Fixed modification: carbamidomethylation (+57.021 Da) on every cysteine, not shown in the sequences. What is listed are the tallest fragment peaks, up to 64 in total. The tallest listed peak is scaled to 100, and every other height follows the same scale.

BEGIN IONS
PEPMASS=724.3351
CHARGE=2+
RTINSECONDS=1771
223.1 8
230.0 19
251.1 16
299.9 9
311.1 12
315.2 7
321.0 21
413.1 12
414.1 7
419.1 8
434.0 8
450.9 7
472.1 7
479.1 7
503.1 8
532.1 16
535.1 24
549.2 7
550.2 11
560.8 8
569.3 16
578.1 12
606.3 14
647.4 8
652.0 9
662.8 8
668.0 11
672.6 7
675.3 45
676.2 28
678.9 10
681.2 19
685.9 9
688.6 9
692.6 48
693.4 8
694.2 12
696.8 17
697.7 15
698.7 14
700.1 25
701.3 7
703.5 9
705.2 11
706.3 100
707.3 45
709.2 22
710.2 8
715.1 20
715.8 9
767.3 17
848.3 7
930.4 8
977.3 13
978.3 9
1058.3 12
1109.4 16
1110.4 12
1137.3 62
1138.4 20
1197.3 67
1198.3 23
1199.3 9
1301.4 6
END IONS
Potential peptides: {"HIDCAAVYQNEK": 0.60}
Neutral mass: 1446.656 Da
Fragment matches:
- 681.2: y5
- 1197.3: y10
- 251.1: b2
- 668.0: b6
- 767.3: b7
- 930.4: b8
- 1058.3: b9
- 1301.4: b11
- 223.1: a2
- 715.1: prec-H2O^2
- 1198.3: y10 13C

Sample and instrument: The digest was prepared with trypsin. Fragmentation by CID. Fragment tolerance: 0.5 m/z.